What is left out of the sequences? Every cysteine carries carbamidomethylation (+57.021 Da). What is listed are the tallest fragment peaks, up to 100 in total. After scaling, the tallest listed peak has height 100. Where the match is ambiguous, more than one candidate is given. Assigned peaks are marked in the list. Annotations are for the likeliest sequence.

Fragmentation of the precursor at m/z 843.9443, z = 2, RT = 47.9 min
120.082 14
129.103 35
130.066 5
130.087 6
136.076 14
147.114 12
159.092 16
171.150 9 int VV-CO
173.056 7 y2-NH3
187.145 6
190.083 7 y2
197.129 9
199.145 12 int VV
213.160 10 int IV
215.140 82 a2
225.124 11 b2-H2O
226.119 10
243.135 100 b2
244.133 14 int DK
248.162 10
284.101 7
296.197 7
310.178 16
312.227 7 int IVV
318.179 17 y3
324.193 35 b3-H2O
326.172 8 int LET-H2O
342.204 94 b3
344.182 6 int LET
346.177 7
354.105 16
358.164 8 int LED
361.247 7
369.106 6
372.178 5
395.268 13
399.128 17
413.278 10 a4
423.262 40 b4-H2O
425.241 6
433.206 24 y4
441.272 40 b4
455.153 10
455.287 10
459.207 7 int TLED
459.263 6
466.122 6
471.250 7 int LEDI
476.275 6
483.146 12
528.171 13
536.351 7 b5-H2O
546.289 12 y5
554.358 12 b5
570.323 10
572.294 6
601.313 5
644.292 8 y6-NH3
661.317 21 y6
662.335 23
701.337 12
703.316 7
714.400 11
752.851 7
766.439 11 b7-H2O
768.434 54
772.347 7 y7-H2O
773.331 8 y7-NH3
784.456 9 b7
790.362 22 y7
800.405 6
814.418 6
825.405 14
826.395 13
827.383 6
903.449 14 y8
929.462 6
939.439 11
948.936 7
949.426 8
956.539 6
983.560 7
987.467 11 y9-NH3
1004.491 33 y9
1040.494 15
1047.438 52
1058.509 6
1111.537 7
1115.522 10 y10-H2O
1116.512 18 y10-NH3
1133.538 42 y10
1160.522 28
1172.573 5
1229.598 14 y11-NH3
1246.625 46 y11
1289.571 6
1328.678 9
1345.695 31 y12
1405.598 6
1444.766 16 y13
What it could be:
1. EIVVLETLEDIDKNG (confidence 0.99)
Modifications: none | Molecular formula: C73H123N17O28 | Calculated mass: 1685.8723 Da | Error: +1.0 ppm | Explained intensity: 58% | Bonds covered: 12 of 14 | From protein: Reticulocalbin-1 (RCN1, Q15293) | Order not shown by the fragments: E1-I2, N14-G15

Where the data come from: The sample analysed here came from Homo sapiens. Fragmentation mode: HCD.